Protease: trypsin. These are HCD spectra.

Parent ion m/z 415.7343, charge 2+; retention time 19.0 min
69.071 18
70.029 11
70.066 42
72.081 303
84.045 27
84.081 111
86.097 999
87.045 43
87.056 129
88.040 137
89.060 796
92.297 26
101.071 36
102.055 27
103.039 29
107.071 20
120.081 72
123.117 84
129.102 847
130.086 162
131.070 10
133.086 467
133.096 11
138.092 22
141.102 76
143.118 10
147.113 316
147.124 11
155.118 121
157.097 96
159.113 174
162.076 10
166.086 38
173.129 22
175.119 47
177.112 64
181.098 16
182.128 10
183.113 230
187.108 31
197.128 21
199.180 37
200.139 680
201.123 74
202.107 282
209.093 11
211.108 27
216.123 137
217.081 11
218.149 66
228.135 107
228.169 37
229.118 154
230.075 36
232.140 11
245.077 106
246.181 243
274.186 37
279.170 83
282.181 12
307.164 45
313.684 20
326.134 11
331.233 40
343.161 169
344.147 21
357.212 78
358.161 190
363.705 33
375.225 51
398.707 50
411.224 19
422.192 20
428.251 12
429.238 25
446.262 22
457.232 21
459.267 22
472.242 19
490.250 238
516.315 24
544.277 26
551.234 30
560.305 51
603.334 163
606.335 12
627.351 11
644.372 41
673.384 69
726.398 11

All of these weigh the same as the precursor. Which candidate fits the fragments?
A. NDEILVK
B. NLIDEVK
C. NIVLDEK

(B)
For the b and y ions, the match counts are 3 for A, 6 for B and 3 for C.

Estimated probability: 0.98
Fragment ions: 147.113 y1 +K; 246.181 y2 +V; 375.225 y3 +E; 490.250 y4 +D; 603.334 y5 +I; 228.135 b2 +NL; 129.102 y1-H2O; 130.086 y1-NH3; 228.169 y2-H2O; 357.212 y3-H2O; 472.242 y4-H2O; 211.108 b2-NH3; 87.056 a1; 200.139 a2; 326.134 int. DEV-H2O; 344.147 int. DEV; 358.161 int. IDE; 457.232 int. IDEV; 72.081 Imm-V; 84.045 Imm-E-H2O; 84.081 Imm-K-NH3; 86.097 Imm-L/I; 88.040 Imm-D; 102.055 Imm-E